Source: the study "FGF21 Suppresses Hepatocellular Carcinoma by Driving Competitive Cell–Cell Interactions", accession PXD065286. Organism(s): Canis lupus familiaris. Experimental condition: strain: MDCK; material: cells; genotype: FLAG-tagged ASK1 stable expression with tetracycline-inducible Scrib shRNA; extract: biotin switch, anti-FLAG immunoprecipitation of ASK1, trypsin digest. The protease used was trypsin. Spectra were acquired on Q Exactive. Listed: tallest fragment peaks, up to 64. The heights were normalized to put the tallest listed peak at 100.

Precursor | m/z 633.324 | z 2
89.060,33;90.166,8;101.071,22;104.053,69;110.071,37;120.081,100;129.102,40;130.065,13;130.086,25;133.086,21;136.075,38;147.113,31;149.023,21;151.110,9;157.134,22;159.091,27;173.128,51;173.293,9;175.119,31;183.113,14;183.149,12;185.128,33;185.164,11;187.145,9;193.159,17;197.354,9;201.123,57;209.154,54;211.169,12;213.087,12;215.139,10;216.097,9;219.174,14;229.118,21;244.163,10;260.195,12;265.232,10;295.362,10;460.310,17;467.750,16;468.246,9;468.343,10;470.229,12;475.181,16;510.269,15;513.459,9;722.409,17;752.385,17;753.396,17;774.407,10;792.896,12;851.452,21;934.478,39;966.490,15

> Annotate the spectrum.
104.05: Imm-M
120.08: Imm-F
129.10: y(1)-H2O
130.09: y(1)-NH3
147.11: y(1)
173.13: a(2)
183.11: b(2)-H2O
201.12: b(2)
260.20: y(2)
460.31: y(4)
467.75: y(8)++
475.18: internal PDFD
722.41: y(6)
934.48: y(8)

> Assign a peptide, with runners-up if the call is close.
ISMPDFDLSLK 99%

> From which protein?
AHNAK nucleoprotein (AHNAK, A0A8C0MJ24), residues 4581 to 4591.

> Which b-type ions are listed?
b2.